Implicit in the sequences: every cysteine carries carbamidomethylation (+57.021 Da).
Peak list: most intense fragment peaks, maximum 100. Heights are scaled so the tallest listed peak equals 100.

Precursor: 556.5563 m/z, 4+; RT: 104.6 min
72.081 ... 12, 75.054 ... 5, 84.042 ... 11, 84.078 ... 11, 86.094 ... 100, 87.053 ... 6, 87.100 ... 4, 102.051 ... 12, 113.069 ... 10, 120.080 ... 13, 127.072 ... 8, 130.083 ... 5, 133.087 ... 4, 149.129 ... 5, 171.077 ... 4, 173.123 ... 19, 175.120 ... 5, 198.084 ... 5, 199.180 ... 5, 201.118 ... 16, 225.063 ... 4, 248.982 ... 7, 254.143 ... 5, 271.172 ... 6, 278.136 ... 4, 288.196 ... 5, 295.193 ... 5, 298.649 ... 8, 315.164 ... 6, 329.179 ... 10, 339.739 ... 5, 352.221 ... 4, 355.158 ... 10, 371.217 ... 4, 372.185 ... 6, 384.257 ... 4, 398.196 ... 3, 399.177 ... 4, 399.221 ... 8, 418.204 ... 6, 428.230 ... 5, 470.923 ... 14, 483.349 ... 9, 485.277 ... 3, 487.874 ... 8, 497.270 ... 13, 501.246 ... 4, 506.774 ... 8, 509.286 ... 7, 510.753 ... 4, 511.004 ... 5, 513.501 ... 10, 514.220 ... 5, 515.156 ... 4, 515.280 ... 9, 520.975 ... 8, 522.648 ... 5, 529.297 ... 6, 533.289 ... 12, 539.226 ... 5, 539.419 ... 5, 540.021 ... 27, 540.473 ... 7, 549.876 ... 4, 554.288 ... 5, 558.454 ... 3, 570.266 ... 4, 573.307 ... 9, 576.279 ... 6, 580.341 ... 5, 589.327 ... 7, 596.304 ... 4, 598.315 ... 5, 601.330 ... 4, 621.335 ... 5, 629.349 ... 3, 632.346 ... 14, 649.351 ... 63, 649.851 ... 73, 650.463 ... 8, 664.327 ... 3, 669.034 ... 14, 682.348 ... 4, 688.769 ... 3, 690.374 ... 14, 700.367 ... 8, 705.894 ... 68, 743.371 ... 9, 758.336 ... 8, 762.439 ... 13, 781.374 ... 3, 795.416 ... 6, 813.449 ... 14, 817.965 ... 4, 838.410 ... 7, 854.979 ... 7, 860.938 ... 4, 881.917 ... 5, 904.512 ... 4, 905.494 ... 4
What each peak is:
175.12 y1
418.20 y3
743.37 y6
372.19 y6^2
506.77 y8^2
371.22 y9^3
649.35 y11^2
705.89 y12^2
470.92 y12^3
762.44 y13^2
854.98 y15^2
904.51 y16^2
632.35 y17^3
329.18 b3
515.28 b5
700.37 b7
813.45 b8
398.20 b4-18
497.27 b5-18
554.29 b6-18
682.35 b7-18
72.08 imm V
86.09 imm L/I
649.85 y11^2 isotope
Best hit: SLQSVGQIIGEVLRPLDNER [99%]
Mods: none | Elemental formula: C95H163N29O32 | Theoretical neutral mass: 2222.2019 Da | Intensity explained: 48% | Cleavages seen: 11 of 19 | Neutral mass: 2222.196 Da

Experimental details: This one is from Morus alba. Conditions of this sample: material: suspension culture cells; extract: total protein, phenol extraction, tryptic digest; time: 48 h. The peptides result from digestion with trypsin. Spectra were recorded on 6550 iFunnel Q-TOF LC/MS using CID fragmentation.